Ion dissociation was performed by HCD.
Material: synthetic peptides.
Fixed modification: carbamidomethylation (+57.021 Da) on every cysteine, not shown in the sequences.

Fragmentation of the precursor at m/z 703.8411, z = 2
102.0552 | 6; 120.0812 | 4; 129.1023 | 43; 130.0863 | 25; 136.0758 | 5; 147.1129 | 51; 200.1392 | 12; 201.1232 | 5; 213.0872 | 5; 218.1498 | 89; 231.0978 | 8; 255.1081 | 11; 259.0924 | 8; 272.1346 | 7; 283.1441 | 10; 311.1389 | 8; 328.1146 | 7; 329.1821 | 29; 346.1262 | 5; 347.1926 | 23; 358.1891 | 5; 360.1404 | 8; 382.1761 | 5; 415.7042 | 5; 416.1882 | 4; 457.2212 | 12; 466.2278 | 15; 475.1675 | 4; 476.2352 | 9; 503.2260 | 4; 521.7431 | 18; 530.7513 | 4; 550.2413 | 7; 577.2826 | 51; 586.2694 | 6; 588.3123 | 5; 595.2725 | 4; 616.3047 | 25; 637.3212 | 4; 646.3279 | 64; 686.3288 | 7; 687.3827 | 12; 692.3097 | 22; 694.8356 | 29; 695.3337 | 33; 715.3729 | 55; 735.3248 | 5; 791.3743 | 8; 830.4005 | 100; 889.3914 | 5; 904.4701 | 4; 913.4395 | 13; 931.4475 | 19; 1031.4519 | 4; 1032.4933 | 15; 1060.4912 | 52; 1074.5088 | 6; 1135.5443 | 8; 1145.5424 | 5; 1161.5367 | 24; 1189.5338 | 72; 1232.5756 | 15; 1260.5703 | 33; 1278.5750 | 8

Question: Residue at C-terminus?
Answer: Lysine, i.e. K.

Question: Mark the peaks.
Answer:
- 147.1129: y1 +K
- 218.1498: y2 +A
- 347.1926: y3 +E
- 476.2352: y4 +E
- 577.2826: y5 +T
- 692.3097: y6 +D
- 791.3743: y7 +V
- 904.4701: y8 +L
- 1135.5443: y11 +GSS
- 646.3279: y12^2+ +R
- 272.1346: b2 +DR
- 416.1882: b4 +GS
- 503.2260: b5 +S
- 616.3047: b6 +L
- 715.3729: b7 +V
- 358.1891: b7^2+
- 830.4005: b8 +D
- 415.7042: b8^2+
- 931.4475: b9 +T
- 466.2278: b9^2+
- 1060.4912: b10 +E
- 530.7513: b10^2+
- 1189.5338: b11 +E
- 595.2725: b11^2+
- 1260.5703: b12 +A
- 129.1023: y1-H2O
- 130.0863: y1-NH3
- 200.1392: y2-H2O
- 201.1232: y2-NH3
- 329.1821: y3-H2O
- 637.3212: y12-H2O^2+
- 255.1081: b2-NH3
- 913.4395: b9-H2O
- 457.2212: b9-H2O^2+
- 521.7431: b10-H2O^2+
- 586.2694: b11-H2O^2+
- 588.3123: a6
- 687.3827: a7
- 1032.4933: a10
- 1161.5367: a11
- 1232.5756: a12
- 694.8356: prec-H2O^2+
- 695.3337: prec-NH3^2+
- 213.0872: internal TE-H2O
- 231.0978: internal TE
- 259.0924: internal EE
- 328.1146: internal DTE-H2O
- 346.1262: internal DTE
- 360.1404: internal TEE
- 475.1675: internal DTEE
- 102.0552: imm E

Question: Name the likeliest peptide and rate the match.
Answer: DRGSSLVDTEEAK
Match probability: 0.99